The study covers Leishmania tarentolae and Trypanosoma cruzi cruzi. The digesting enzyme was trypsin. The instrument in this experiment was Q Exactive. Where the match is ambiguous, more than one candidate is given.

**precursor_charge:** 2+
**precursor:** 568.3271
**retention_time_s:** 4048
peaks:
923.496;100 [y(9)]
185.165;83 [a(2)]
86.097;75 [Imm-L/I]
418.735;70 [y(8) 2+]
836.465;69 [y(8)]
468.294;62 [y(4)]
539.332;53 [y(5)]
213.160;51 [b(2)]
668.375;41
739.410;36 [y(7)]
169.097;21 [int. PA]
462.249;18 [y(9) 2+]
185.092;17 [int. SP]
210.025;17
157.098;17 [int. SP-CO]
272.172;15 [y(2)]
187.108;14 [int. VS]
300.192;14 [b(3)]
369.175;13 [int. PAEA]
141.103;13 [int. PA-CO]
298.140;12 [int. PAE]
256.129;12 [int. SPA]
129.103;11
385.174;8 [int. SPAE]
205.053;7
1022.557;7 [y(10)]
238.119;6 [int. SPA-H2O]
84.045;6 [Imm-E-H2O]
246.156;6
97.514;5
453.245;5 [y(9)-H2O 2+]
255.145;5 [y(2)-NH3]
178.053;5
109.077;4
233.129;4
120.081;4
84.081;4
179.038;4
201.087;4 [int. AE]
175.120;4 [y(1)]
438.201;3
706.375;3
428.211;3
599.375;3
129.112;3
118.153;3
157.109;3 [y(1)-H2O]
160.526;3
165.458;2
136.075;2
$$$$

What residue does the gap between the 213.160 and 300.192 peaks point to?
That is a gap of 87.032, so it matches serine (S) (residue mass 87.032).

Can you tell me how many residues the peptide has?
Length: 11 residues.

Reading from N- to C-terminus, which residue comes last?
R, that is, arginine.

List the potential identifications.
IVSPAEAPVPR
Confidence: 99%

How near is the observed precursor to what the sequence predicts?
Using the theoretical m/z of 568.3271, one obtains an error of -0.1 ppm.

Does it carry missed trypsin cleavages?
There are none.